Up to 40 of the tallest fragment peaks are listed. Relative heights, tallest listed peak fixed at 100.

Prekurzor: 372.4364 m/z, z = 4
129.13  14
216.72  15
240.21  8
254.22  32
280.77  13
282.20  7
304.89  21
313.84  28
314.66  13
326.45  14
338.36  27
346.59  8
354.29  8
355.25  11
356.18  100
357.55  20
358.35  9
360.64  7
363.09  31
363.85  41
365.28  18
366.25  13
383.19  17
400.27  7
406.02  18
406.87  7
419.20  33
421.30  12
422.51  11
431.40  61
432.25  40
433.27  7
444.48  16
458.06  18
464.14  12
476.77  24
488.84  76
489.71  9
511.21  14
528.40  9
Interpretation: RPEKDWDKPC(cam)R
Confidence: 0.99
Modifications: carbamidomethylation on C10; Chemical formula: C63H99N21O19S; Monoisotopic mass: 1485.7147 Da; Error: +1.2 ppm; Precursor neutral mass: 1485.716 Da; Residues whose order the peaks leave open: P9-R11
Peak annotations: 129.13 -> a1, 216.72 -> y3 2+, 254.22 -> b2, 280.77 -> y4 2+, 313.84 -> b5 2+, 326.45 -> y7 3+, 338.36 -> y5 2+, 355.25 -> a3, 365.28 -> b3-H2O, 383.19 -> b3, 431.40 -> y6 2+, 444.48 -> y10 3+, 464.14 -> b7 2+, 488.84 -> y7 2+, 511.21 -> b4, 528.40 -> b8 2+

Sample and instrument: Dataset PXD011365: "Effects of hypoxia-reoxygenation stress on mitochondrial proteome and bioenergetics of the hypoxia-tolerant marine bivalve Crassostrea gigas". The sample comes from Magallana gigas. For digestion, trypsin was used. Frag. method: CID. The fragment scans are low resolution (about ±0.5 m/z).